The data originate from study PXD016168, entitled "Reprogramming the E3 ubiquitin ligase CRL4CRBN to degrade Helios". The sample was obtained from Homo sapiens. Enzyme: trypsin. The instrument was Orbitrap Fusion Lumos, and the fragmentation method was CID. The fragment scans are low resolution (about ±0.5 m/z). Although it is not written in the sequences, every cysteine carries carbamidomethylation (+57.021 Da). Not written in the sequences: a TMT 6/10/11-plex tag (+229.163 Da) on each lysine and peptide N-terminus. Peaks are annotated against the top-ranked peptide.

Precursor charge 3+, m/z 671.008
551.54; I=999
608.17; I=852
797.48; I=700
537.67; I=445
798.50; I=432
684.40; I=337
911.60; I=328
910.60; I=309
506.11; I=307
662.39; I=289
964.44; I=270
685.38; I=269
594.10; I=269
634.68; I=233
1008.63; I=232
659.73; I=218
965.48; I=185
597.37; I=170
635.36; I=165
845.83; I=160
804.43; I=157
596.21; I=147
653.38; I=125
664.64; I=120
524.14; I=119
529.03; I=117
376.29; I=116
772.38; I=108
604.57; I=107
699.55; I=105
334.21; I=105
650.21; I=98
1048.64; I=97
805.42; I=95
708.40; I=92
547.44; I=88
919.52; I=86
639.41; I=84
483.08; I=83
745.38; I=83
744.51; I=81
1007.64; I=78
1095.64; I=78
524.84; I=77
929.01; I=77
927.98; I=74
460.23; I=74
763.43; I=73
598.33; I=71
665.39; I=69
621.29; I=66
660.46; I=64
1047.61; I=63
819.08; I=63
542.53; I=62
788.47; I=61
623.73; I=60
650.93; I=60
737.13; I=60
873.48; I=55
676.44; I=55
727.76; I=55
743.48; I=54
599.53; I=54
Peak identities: 597.37 y4+; 684.40 y5+ +S; 797.48 y6+ +L; 910.60 y7+ +L; 1047.61 y8+ +H; 604.57 y9++ +C; 460.23 b2+ +MV; 547.44 b3+ +S; 676.44 b4+ +E; 804.43 b5+ +Q; 964.44 b6+ +C; 551.54 b7++ +H; 608.17 b8++ +L; 664.64 b9++ +L; 772.38 b11++ +SQ; 598.33 y4+ isotope; 798.50 y6+ isotope; 805.42 b5+ isotope; 965.48 b6+ isotope
Proposed sequence: MVSEQCHLLSQFFR (prob. 0.99)
PTMs: only the fixed ones
Formula: C86[13C]4H140N23[15N]O24S2
Intensity explained: 48%
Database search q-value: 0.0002
From protein: tRNA (32-2'-O)-methyltransferase regulator THADA (THADA, Q6YHU6)
Taxon: Homo sapiens
Order taken from the database: M1-V2, F12-R14